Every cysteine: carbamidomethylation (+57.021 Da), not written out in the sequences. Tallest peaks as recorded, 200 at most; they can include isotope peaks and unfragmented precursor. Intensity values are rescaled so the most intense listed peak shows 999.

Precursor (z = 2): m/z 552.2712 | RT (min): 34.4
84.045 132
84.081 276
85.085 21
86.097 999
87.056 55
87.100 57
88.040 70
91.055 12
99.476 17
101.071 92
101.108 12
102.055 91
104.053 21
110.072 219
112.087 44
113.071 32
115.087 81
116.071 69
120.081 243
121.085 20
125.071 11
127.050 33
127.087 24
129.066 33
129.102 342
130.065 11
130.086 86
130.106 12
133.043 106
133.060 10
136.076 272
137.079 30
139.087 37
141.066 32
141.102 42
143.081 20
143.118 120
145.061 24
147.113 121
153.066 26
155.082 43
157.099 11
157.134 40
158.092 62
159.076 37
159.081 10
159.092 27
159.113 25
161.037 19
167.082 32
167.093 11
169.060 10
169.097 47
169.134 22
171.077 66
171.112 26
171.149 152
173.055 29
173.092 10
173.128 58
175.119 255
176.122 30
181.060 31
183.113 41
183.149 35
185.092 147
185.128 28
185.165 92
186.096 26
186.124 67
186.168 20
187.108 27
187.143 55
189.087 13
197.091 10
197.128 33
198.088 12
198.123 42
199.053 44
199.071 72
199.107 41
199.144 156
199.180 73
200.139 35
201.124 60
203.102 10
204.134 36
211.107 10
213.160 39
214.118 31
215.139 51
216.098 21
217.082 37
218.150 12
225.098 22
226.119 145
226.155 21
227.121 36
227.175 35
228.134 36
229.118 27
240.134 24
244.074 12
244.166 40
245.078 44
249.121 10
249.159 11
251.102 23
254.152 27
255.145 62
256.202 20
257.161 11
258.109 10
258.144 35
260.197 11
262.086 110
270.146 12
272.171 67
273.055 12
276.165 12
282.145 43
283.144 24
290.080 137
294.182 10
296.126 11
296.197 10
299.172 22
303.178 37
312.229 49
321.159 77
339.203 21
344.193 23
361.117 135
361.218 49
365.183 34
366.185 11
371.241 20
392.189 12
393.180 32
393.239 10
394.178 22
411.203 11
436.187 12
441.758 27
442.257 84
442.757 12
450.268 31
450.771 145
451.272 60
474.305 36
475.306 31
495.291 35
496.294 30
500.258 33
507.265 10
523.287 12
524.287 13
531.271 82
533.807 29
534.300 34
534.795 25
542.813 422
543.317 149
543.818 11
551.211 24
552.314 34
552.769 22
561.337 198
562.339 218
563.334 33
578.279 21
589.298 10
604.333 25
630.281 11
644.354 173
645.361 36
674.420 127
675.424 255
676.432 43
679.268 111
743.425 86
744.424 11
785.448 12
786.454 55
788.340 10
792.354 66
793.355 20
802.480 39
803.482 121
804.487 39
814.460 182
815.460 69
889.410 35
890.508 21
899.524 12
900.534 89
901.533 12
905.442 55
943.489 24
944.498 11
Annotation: y1 +R 175.119; y2 +P 272.171; y3 +V 371.241; y4 +C 531.271; y5 +L 644.354; y6 +V 743.425; y7 +A 814.460; b2 +CE 290.080; b3 +A 361.117; y1-17 158.092; y2-17 255.145; a1 133.043; a2 262.086; imm(E-18) 84.045; imm(L/I) 86.097; imm(E) 102.055; imm(R-17) 112.087; imm(L/I) 13C 87.100; y1 13C 176.122; y5 13C 645.361; y6 13C 744.424; y7 13C 815.460
Candidates:
  CEAVLCVPR (99%)
Modifications: only the fixed ones | Chemical formula: C45H78N14O14S2 | Mass error: +1.4 ppm | Bond coverage: 7 of 8 | Measured neutral mass: 1102.528 Da

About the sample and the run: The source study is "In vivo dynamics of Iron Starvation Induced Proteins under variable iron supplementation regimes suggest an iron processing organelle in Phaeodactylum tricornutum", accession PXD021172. organism=Phaeodactylum tricornutum. Experimental condition: material: cells. Protein digestion was performed with trypsin. The data come from Q Exactive Plus.